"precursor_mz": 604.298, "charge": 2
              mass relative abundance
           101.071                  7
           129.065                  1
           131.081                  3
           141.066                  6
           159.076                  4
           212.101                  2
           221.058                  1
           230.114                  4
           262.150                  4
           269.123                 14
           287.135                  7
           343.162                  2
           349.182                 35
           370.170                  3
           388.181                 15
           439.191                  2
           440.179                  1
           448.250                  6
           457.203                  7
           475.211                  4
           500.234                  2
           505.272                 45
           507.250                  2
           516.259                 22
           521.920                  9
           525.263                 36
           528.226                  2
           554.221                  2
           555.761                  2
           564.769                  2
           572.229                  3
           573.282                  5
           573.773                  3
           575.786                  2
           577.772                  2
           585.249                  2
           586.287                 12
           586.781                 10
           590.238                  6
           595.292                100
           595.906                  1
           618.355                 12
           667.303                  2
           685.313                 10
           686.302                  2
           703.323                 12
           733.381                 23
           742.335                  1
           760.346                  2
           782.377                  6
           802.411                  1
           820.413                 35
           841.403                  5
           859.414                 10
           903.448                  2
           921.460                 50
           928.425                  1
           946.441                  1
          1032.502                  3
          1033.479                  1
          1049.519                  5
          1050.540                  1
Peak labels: imm. Q = 101.071 | a2 = 131.081 | b2-H2O = 141.066 | b2 = 159.076 | internal-TQ-H2O = 212.101 | internal-TQ = 230.114 | y2 = 262.150 | b3-H2O = 269.123 | b3 = 287.135 | y3 = 349.182 | b4-H2O = 370.170 | b4 = 388.181 | y4 = 448.250 | b5-H2O = 457.203 | b5 = 475.211 | y5 = 505.272 | y10-H2O^2 = 516.259 | y10^2 = 525.263 | b6-H2O = 572.229 | y11^2 = 575.786 | b6 = 590.238 | precursor-H2O^2 = 595.292 | y6 = 618.355 | b7-H2O = 685.313 | b7-NH3 = 686.302 | b7 = 703.323 | y7 = 733.381 | b8-H2O = 742.335 | b8 = 760.346 | y8 = 820.413 | b9-H2O = 841.403 | b9 = 859.414 | y9-H2O = 903.448 | y9 = 921.460 | b10-H2O = 928.425 | b10 = 946.441 | y10-NH3 = 1032.502 | b11 = 1033.479 | y10 = 1049.519
Best hit: GTQTSDIGVSSR - 99%
Modifications: none
Calculated monoisotopic mass: 1206.5840 Da
Share of listed intensity explained: 87%
Backbone bonds with an ion: 11 of 11
Precursor neutral mass: 1206.581 Da
Order not fixed by the main ion series: none

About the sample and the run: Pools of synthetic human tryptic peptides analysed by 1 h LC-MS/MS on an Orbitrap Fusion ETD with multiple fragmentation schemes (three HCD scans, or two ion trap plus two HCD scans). Conditions of this sample: run type: standard. Dissociation method: HCD. Origin: chemical peptide synthesis.